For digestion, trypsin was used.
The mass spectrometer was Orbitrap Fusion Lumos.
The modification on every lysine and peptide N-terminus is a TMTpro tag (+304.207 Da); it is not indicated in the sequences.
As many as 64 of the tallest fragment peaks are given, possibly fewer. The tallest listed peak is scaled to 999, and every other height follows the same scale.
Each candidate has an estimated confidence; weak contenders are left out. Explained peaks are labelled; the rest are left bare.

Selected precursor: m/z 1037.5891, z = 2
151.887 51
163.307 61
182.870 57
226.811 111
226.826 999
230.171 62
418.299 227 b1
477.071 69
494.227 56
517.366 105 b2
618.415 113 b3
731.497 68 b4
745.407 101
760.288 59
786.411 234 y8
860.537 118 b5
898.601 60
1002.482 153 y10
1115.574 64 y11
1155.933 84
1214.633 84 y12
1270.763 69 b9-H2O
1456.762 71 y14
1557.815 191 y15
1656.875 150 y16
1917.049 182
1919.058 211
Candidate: LVTLEVLSEPGASAIDR [high, 99%]
Chemical formula: C85[13C]7H157N21[15N]2O30
Bonds covered: 8 of 16